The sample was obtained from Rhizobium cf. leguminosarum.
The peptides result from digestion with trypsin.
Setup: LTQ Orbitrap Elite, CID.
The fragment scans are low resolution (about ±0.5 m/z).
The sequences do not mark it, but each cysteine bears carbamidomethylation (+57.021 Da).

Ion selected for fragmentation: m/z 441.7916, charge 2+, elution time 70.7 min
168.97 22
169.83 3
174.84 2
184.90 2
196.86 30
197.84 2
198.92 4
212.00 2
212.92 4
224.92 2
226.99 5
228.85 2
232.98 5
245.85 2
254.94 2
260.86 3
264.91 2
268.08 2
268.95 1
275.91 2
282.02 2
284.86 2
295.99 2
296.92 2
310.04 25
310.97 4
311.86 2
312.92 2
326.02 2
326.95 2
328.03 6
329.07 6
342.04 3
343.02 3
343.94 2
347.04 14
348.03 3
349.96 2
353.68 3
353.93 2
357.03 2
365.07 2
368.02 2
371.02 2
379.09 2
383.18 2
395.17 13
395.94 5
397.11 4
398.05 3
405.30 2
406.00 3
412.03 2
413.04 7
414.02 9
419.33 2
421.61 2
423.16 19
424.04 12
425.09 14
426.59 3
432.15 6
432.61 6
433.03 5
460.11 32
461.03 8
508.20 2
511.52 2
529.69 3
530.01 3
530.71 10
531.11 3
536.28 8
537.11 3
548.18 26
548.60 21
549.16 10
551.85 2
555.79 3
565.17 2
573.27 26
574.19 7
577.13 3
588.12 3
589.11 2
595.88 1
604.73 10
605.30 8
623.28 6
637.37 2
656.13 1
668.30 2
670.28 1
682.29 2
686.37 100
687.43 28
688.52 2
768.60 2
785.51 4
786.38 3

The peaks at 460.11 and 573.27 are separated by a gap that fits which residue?
A gap of 113.16 fits leucine or isoleucine (L/I), residue mass 113.08.

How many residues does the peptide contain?
8 residues in total.

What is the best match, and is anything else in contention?
PVLILTAR 0.95

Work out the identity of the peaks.
a_2 168.97; b_2 196.86; a_3 282.02; b_3 310.04; y_3-H2O 329.07; y_3 347.04; a_4 395.17; b_4 423.16; y_4 460.11; y_4 M+1 461.03; b_5 536.28; b_5 M+1 537.11; y_5 573.27; y_5 M+1 574.19; b_6 637.37; y_6 686.37; y_6 M+1 687.43